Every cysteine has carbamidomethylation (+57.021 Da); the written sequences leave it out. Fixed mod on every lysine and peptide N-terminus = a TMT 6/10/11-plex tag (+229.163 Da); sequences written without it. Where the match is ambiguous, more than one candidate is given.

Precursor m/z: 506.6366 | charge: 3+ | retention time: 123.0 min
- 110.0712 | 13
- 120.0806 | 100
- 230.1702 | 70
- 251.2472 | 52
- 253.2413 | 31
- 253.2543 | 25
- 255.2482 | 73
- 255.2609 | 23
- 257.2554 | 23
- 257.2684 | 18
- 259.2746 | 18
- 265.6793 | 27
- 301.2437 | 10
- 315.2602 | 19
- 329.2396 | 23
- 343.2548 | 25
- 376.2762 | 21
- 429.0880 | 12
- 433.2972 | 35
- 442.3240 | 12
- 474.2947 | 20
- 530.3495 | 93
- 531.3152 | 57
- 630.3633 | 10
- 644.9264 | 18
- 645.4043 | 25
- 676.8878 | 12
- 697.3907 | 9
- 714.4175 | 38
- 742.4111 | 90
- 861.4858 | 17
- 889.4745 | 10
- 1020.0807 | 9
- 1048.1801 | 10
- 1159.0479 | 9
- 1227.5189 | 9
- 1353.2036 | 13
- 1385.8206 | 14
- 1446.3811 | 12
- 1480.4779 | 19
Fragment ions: 376.2762: y1 +K, 433.2972: y2 +G, 530.3495: y3 +P, 265.6793: y3++, 343.2548: b1 +I, 474.2947: b2 +M, 531.3152: b3 +G, 742.4111: b5 +PN, 889.4745: b6 +F, 315.2602: a1, 714.4175: a5, 861.4858: a6, 120.0806: imm(F), 230.1702: cleaved tag
Call: IMGPNFVPGK
Probability correct: 0.99
Modifications: only the fixed ones; Elemental formula: C65[13C]8H118N14[15N]2O16S; Theoretical neutral mass: 1516.8842 Da; Precursor mass error: +2.5 ppm; Share of listed intensity explained: 55%; Cleavages seen: 8 of 9; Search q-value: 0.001

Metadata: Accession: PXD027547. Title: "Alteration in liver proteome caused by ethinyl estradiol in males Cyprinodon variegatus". The sample comes from Cyprinodon variegatus. The sample: run type: fraction series; material: liver; sex: male; TMT mix: 5 ethinyl estradiol 100 ng/L pools and 5 solvent control (DMSO) pools; time: 7 days exposure. Proteins were digested with trypsin. The mass spectrometer was LTQ Orbitrap Elite.